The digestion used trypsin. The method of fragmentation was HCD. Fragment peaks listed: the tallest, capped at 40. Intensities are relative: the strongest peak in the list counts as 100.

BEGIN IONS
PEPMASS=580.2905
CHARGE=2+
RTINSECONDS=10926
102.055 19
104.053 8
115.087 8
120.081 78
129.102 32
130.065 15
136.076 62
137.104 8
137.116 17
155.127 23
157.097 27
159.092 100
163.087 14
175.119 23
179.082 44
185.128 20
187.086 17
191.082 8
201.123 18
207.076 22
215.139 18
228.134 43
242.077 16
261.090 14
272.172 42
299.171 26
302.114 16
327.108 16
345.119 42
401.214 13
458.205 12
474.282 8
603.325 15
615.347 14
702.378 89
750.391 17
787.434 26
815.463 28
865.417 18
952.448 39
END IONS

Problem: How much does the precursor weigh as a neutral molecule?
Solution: 1158.566 Da; that is (m/z − 1.00728) times 2.

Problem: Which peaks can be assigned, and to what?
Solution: 175.119 y1 +R | 272.172 y2 +P | 401.214 y3 +E | 615.347 y5 +TL | 702.378 y6 +S | 815.463 y7 +L | 345.119 b2 +[Carbamyl]-DW | 458.205 b3 +L | 299.171 y5-H2O++ | 327.108 b2-H2O | 102.055 Imm-E | 159.092 Imm-W

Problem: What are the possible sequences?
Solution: [Carbamyl]-DWLSTLEPR
Match confidence: near certain

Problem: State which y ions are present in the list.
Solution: y1, y2, y3, y5, y6 and y7.

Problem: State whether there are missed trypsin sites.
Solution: No missed cleavages.

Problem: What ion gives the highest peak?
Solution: The annotation at m/z 159.092 is Imm-W, which stands for the immonium ion of tryptophan.